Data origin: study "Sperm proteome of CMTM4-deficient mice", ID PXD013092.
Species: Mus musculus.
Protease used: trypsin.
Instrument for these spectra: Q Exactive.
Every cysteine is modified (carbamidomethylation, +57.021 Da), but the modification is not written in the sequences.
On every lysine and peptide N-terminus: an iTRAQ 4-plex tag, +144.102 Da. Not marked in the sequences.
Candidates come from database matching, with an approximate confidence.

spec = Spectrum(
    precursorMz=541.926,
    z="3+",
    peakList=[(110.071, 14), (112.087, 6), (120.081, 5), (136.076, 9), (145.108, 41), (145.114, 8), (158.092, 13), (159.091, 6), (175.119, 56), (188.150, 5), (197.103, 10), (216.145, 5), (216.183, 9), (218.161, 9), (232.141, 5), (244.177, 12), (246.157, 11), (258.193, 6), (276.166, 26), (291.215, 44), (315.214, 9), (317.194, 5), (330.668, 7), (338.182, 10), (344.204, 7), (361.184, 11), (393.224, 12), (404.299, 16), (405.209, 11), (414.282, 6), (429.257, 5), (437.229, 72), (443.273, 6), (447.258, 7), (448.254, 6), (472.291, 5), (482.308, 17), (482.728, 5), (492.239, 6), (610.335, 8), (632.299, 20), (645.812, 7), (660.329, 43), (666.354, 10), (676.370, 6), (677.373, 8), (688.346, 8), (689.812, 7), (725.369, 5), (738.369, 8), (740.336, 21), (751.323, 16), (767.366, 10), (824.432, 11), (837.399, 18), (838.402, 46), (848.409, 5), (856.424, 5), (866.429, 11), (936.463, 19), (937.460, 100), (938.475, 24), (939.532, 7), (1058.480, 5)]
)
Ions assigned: 437.229: y7^2+, 175.119: y1, 660.329: y5, 145.108: cleaved tag, 632.299: y11^2+, 751.323: b6, 158.092: y1-NH3, 361.184: b2, 246.157: b1, 218.161: a1, 689.812: y12^2+, 330.668: y5^2+, 492.239: y3, 112.087: imm(R-NH3), 159.091: imm(W), 482.728: b8^2+, 856.424: y7-NH3, 1058.480: y9-NH3
Call: TDSTSDGRPAWMR [near certain]
Formula: C64[13C]3H106N21[15N]O23S; Theoretical neutral mass: 1622.7593 Da; Matched intensity: 36%; Bonds covered: 6 of 12; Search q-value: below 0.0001; Organism: Mus musculus; Order taken from the database: S3-D6, G7-R8, P9-A10, W11-M12